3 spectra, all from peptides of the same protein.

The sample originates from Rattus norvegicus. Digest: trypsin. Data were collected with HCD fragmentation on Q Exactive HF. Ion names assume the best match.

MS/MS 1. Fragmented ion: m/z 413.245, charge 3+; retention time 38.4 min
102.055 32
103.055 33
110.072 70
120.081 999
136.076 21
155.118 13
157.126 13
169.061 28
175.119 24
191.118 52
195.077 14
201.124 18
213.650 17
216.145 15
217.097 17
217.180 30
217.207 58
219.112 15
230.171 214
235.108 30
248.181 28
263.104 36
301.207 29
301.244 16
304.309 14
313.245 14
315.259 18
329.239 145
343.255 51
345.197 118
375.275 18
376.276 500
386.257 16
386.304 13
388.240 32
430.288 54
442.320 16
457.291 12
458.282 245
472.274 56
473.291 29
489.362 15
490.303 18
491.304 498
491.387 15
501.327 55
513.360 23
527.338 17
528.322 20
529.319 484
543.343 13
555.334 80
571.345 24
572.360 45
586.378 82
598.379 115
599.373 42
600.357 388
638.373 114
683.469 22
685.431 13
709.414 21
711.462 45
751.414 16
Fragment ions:
ion	m/z
y1 +K[+229.1629]	376.28
y2 +D	491.30
y3 +F	638.37
y4 +A	709.41
b1 +[+229.1629]-D	345.20
b2 +L	458.28
b3 +A	529.32
b4 +A	600.36
y2-H2O	473.29
a2	430.29
a3	501.33
a4	572.36
internal-AF-CO	191.12
internal-AF	219.11
internal-FD-CO	235.11
internal-FD	263.10
immonium F	120.08
intact tag	230.17
Possible peptides: {"[+229.1629]-DLAAFDK[+229.1629]": 0.99}

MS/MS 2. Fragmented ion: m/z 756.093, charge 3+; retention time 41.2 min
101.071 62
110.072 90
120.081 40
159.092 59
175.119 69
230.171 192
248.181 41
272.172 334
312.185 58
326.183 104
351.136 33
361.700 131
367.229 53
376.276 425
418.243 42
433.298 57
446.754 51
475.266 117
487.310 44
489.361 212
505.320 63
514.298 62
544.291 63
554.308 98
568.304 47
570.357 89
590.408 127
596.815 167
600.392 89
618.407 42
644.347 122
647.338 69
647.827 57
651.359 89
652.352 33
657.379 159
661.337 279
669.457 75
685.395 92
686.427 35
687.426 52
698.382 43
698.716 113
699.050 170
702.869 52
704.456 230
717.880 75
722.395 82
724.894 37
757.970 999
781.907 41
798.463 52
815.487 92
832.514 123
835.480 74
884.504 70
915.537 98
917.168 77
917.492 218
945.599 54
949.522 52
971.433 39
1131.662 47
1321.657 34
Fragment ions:
ion	m/z
y1 +K[+229.1629]	376.28
y2 +I	489.36
y3 +T	590.41
y4 +N	704.46
y5 +Q	832.51
y6 +L	945.60
y8 +GE	1131.66
b1 +[+229.1629]-H	367.23
b2 +F	514.30
b3 +H	651.36
b3++	326.18
b4 +A	722.40
b4++	361.70
b5 +L	835.48
b5++	418.24
b6++ +G	446.75
b7 +G	949.52
b7++	475.27
b8++ +W	568.30
b9++ +G	596.82
b10 +E	1321.66
b10++	661.34
b11++ +L	717.88
b12++ +Q	781.91
y4-NH3	687.43
y5-NH3	815.49
immonium Q	101.07
immonium H	110.07
immonium F	120.08
immonium W	159.09
intact tag	230.17
Possible peptides: {"[+229.1629]-HFHALGGWGELQNTIK[+229.1629]": 0.99}

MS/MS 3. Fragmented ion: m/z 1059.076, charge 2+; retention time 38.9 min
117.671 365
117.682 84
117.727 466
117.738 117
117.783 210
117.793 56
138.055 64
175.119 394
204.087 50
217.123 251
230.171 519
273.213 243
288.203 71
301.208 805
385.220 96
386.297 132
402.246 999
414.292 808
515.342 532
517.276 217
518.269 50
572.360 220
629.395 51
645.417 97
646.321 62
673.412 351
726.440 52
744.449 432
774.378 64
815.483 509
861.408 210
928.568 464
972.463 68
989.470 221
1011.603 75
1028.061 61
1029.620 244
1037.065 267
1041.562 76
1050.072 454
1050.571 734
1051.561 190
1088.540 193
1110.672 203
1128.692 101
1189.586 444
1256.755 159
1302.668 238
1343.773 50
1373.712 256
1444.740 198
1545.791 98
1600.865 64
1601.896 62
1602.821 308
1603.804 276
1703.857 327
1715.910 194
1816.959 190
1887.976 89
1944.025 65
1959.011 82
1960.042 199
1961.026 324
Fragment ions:
ion	m/z
y1 +R	175.12
y2 +L	288.20
y3 +N	402.25
y4 +D	517.28
y5 +E	646.32
y6 +Q	774.38
y7 +S	861.41
y8 +Q	989.47
y9 +V	1088.54
y10 +T	1189.59
y11 +L	1302.67
y12 +A	1373.71
y13 +A	1444.74
y14 +T	1545.79
y15 +G	1602.82
y16 +T	1703.86
y17 +L	1816.96
b1 +[+229.1629]-A	301.21
b2 +L	414.29
b3 +T	515.34
b4 +G	572.36
b5 +T	673.41
b6 +A	744.45
b7 +A	815.48
b8 +L	928.57
b9 +T	1029.62
b10 +V	1128.69
b11 +Q	1256.76
b12 +S	1343.77
b14 +QE	1600.87
b15 +D	1715.91
y3-NH3	385.22
b6-H2O	726.44
b9-H2O	1011.60
b10-H2O	1110.67
a1	273.21
a2	386.30
a5	645.42
precursor-H2O++	1050.07
precursor-NH3++	1050.57
intact tag	230.17
Possible peptides: {"[+229.1629]-ALTGTAALTVQSQEDNLR": 0.99}

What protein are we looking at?
Leukotriene A-4 hydrolase (Lta4h, P30349).

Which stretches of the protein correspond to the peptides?
ALTGTAALTVQSQEDNLR (34-51), HFHALGGWGELQNTIK (340-355), DLAAFDK (574-580).

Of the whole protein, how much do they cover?
41 of 611 residues, which is 7%.